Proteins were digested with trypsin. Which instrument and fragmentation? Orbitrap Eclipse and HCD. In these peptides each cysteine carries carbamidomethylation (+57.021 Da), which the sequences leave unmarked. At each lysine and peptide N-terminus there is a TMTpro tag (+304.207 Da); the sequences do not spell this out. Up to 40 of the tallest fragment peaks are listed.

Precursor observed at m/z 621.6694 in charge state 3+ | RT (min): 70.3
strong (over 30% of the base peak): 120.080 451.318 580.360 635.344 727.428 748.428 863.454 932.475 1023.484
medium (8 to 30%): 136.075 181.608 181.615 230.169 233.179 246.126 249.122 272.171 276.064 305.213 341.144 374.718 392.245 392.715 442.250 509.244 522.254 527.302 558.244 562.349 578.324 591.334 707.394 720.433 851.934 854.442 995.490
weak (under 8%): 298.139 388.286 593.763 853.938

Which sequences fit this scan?
SWGIDCLFEK
P(correct): 99%

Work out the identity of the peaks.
{"immonium F": 120.08, "DC internal": 276.06, "intact tag": 305.21, "b1": 392.25, "y1": 451.32, "y2-H2O": 562.35, "b2": 578.32, "y2": 580.36, "b3": 635.34, "a4": 720.43, "y3": 727.43, "b4": 748.43, "b5": 863.45, "a6": 995.49, "b6": 1023.48}

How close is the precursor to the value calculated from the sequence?
Compared with the calculated m/z (621.6704), the error amounts to -1.6 ppm.

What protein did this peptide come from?
Thiopurine S-methyltransferase (TPMT, P51580), residues 229 to 238.

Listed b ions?
b1, b2, b3, b4, b5 and b6.

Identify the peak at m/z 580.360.
The ion observed at m/z 580.360 is y2. It represents the last 2 residues (EK), charge 1+.